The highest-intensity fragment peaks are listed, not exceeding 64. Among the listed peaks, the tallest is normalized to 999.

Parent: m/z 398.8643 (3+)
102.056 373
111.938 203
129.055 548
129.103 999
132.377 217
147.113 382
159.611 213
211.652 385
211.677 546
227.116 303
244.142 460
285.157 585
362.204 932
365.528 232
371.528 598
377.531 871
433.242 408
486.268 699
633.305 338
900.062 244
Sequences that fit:
1. SRLEM(+15.99)EASQK (99%)
PTMs: oxidation on M5 | Theoretical neutral mass: 1193.5710 Da | Precursor mass error: +0.0 ppm | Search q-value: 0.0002 | Protein: Protein GrpE (grpE, P15874) | Species: Bacillus subtilis | Measured neutral mass: 1193.571 Da | Stretches of unproven order: S1-R2, L3-E4, S8-Q9
Peak labels: 102.056 [E immonium], 129.103 [y1-H2O], 147.113 [y1], 227.116 [b2-NH3], 244.142 [b2], 362.204 [y3], 377.531 [precursor-CH4SO+++], 433.242 [y4], 486.268 [b4], 633.305 [b5]

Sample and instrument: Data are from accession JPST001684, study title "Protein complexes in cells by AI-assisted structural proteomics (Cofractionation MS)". Organism of origin: Bacillus subtilis subsp. subtilis str. 168. Recorded for this sample: strain: 168. Protein cleavage by trypsin. Measured on Q Exactive.